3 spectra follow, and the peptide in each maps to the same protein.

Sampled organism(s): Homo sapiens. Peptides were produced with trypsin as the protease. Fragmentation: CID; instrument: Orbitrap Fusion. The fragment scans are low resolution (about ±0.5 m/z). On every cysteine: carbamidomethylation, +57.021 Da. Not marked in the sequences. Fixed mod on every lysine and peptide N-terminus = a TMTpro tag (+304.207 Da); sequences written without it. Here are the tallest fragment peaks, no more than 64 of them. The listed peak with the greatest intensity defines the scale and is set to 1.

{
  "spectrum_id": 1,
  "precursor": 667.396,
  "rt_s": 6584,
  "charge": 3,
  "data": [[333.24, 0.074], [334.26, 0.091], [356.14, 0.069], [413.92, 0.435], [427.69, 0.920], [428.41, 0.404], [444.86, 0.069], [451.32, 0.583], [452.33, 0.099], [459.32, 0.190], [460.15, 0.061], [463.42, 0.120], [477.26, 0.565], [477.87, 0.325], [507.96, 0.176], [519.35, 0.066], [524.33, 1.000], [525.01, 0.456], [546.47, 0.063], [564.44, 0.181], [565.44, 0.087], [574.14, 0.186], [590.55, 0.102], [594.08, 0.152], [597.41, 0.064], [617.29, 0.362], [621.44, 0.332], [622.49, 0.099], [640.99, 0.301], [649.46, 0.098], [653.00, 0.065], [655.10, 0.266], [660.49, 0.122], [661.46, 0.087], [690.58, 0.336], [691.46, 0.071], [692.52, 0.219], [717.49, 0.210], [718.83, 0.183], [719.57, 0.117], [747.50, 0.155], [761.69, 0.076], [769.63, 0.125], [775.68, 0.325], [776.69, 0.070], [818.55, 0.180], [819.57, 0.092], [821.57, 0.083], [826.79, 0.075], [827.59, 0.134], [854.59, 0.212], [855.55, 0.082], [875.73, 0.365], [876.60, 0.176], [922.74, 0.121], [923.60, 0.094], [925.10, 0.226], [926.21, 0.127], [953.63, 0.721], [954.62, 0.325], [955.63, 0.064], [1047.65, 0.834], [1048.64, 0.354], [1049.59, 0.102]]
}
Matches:
1) LLEGHVPEEAGLK, 99%
Marked peaks:
mz,ion
451.32,y1
452.33,y1 iso1
477.26,b6++
524.33,y7++
546.47,y2-H2O
564.44,y2
565.44,y2 iso1
574.14,y8++
590.55,b8++
621.44,y3
622.49,y3 iso1
655.10,b9++
660.49,b3
690.58,b10++
692.52,y4
717.49,b4
718.83,b11++
775.68,b12++
821.57,y5
854.59,b5
855.55,b5 iso1
953.63,b6
954.62,b6 iso1
1047.65,y7
1048.64,y7 iso1

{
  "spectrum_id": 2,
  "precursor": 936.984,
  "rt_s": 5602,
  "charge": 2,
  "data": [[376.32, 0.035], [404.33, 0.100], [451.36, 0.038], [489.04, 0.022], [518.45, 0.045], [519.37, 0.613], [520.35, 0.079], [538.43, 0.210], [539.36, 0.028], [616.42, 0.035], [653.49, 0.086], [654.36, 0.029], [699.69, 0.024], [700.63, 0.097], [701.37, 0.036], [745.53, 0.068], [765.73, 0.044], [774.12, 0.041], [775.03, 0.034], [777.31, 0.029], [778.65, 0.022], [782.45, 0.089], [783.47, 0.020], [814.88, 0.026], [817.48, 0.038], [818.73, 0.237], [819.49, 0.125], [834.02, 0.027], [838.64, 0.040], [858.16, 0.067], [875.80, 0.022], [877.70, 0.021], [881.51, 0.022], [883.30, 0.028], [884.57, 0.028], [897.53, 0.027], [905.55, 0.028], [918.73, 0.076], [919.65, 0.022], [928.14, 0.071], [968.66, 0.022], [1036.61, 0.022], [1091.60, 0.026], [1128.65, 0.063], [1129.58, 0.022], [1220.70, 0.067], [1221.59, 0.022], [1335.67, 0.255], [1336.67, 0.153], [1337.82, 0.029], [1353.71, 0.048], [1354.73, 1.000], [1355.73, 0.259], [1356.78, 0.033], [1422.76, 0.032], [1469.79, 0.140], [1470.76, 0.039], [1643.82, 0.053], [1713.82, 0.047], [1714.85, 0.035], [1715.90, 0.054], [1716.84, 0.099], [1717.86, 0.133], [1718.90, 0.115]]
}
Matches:
1) VDPECSVEDSK, 99%
Marked peaks:
mz,ion
376.32,a1
404.33,b1
451.36,y1
519.37,b2
538.43,y2
539.36,y2 iso1
616.42,b3
653.49,y3
654.36,y3 iso1
745.53,b4
782.45,y4
783.47,y4 iso1
881.51,y5
905.55,b5
928.14,p-H2O++
968.66,y6
1091.60,b7
1128.65,y7
1129.58,y7 iso1
1220.70,b8
1221.59,b8 iso1
1335.67,b9
1336.67,b9 iso1
1354.73,y9
1355.73,y9 iso1
1422.76,b10
1469.79,y10
1470.76,y10 iso1

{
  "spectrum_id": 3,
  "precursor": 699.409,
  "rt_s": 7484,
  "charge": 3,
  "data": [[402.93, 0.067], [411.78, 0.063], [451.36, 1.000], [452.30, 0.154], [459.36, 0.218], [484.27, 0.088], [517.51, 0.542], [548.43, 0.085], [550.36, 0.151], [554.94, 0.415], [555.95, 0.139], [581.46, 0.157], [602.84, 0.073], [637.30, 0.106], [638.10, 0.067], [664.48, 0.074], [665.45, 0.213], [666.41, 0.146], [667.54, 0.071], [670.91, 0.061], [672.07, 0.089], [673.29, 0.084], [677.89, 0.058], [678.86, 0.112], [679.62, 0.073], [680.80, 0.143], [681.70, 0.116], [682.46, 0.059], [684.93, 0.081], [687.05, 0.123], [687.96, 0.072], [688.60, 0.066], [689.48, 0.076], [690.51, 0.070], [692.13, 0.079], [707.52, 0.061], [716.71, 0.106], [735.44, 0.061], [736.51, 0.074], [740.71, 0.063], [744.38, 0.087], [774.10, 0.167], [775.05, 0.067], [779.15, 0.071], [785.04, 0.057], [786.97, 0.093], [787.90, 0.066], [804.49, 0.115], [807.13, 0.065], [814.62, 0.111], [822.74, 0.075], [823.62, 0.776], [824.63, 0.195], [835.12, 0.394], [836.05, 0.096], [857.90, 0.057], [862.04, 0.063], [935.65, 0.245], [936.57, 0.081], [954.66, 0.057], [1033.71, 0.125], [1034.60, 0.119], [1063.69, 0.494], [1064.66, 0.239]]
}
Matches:
1) TTDLSIQPLSADVK, 99%
Marked peaks:
mz,ion
451.36,y1
452.30,y1 iso1
517.51,y7++
550.36,y2
665.45,y3
672.07,b10-H2O++
716.71,b11++
735.44,b4
736.51,y4
774.10,b12++
804.49,b5-H2O
814.62,b13-H2O++
823.62,y5 or b13++
935.65,b6
1033.71,y7
1063.69,b7
1064.66,b7 iso1

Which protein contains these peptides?
Protein AHNAK2 (AHNAK2, Q8IVF2).